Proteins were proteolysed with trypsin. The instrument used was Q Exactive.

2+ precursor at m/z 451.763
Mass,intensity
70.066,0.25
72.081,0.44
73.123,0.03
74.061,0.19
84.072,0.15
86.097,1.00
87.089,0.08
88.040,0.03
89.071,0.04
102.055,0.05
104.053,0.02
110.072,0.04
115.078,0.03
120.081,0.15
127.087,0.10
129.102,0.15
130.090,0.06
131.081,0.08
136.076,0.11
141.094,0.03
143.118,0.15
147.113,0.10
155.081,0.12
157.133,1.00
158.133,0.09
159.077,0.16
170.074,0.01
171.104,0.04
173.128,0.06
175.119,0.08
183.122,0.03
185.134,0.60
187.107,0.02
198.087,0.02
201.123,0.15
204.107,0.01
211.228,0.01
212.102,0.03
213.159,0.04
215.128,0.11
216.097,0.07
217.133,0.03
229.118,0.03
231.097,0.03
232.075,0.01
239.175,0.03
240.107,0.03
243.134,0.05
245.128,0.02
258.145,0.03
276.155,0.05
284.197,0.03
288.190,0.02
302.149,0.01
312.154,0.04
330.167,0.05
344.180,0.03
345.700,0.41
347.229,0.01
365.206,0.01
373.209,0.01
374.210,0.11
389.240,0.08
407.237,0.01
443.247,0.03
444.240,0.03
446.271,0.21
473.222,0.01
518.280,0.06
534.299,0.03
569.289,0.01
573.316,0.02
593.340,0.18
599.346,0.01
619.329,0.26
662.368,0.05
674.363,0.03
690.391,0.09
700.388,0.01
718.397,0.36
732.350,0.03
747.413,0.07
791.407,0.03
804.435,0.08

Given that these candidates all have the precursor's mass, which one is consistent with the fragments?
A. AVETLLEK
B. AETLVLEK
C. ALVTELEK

C, peptide ALVTELEK. The counts of b and y ions that match are 3 for A, 3 for B and 7 for C.

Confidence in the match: confident
Annotation: 157.133 [a2]; 86.097 [immonium L/I]; 72.081 [immonium V]; 718.397 [y6]; 619.329 [y5]; 74.061 [immonium T]; 129.102 [y1-H2O]; 201.123 [int. VT]; 147.113 [y1]; 389.240 [y3]; 173.128 [int. VT-CO]; 518.280 [y4]; 276.155 [y2]; 243.134 [int. EL]; 330.167 [int. VTE]; 102.055 [immonium E]; 312.154 [int. VTE-H2O]; 213.159 [int. LV]; 231.097 [int. TE]; 258.145 [y2-H2O]; 344.180 [int. TEL]; 284.197 [b3]; 443.247 [precursor-NH3(2+)]; 473.222 [int. TELE]; 407.237 [y7-H2O(2+)]; 700.388 [y6-H2O]